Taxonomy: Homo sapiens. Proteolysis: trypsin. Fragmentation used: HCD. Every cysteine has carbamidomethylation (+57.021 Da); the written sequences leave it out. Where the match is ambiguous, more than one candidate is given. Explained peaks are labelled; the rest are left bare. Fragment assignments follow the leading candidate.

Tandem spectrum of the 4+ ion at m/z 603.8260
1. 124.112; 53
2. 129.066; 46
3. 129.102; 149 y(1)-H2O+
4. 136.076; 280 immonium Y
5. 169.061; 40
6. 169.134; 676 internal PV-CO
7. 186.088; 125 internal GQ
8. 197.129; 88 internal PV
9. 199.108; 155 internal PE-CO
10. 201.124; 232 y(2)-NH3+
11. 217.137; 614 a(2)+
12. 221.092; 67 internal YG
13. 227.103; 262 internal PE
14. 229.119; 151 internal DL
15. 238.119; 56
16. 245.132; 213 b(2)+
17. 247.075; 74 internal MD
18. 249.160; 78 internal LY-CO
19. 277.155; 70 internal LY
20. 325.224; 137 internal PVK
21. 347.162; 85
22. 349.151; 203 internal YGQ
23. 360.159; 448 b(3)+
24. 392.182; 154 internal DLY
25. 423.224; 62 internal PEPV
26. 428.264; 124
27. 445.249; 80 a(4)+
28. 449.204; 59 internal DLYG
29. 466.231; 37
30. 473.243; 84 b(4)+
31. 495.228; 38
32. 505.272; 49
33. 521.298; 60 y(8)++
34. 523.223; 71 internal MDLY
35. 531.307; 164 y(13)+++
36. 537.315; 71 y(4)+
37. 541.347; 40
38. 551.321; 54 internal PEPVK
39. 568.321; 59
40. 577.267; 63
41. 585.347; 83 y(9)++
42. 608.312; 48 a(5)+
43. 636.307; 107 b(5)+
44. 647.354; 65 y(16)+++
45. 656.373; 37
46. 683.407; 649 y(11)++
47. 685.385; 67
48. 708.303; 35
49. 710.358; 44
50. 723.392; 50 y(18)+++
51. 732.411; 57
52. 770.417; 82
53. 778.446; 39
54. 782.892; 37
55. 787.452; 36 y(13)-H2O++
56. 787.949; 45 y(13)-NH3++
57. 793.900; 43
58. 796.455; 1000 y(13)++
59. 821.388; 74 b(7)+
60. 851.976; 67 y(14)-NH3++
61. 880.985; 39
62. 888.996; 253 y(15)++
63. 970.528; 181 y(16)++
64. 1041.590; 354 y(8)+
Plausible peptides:
* IMDLYGQPEPVKPFLFYRAK, probability 90%
Modifications: none
Chemical formula: C116H174N26O28S
Monoisotopic mass: 2411.2712 Da
Share of listed intensity explained: 87%
Protein match: Interleukin-36 gamma (IL36G, Q9NZH8)
Species: Homo sapiens
Stretches of unproven order: I1-M2, G6-Q7, P8-E9, P10-V11, P13-F16, Y17-K20